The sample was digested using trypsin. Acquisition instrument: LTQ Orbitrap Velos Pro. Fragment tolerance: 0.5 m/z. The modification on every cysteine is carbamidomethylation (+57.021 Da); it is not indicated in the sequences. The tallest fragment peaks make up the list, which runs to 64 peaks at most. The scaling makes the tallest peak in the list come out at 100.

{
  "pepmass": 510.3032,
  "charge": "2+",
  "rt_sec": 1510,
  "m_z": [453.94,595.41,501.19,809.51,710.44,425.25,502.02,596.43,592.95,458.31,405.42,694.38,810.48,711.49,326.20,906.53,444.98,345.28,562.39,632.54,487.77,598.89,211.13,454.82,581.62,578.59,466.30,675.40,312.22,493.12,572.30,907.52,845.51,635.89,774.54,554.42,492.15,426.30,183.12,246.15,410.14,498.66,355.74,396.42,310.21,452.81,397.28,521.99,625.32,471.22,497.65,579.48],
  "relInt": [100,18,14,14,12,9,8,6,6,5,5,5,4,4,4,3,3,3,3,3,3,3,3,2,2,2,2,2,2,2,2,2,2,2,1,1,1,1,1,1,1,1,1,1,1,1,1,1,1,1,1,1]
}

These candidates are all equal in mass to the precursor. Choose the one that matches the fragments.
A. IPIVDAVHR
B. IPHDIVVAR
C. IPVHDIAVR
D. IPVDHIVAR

Option: D; peptide: IPVDHIVAR.

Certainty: near certain
Peak annotations:
453.94	y_8 2+
595.41	y_5
501.19	precursor-H2O 2+
809.51	y_7
710.44	y_6
425.25	b_4
596.43	y_5 isotope
458.31	y_4
405.42	y_7 2+
810.48	y_7 isotope
711.49	y_6 isotope
906.53	y_8
345.28	y_3
562.39	b_5
211.13	b_2
675.40	b_6
907.52	y_8 isotope
426.30	b_4 isotope